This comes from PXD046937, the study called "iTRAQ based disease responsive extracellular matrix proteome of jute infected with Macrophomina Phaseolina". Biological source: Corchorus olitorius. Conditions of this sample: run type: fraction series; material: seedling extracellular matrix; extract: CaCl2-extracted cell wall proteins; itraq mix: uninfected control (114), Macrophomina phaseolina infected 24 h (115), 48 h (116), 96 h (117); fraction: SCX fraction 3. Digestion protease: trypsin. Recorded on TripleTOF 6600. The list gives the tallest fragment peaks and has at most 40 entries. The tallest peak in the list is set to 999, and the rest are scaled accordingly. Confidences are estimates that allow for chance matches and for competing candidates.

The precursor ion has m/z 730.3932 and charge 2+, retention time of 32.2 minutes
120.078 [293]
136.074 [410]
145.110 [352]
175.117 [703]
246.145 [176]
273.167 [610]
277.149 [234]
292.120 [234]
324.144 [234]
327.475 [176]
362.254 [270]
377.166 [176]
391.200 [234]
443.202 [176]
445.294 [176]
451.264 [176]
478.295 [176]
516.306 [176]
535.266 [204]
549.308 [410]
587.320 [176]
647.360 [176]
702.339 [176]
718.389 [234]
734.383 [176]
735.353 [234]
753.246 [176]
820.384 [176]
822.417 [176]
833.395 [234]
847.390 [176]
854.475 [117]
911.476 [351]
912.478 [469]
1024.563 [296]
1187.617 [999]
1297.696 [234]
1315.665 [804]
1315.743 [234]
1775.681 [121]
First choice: (itraq4)-QYLGQQFYLR
Reliability: firm
Formula: C66[13C]3H102N17[15N]O17
Theoretical neutral mass: 1458.7741 Da
Precursor error: -1.6 ppm
Cleavages seen: 6 of 9
Labelled peaks: {"1187.617": "y9", "175.117": "y1", "273.167": "b1", "136.074": "Y immonium", "549.308": "b3", "145.110": "cleaved tag", "911.476": "y7", "1024.563": "y8", "120.078": "F immonium", "451.264": "y3", "734.383": "b5"}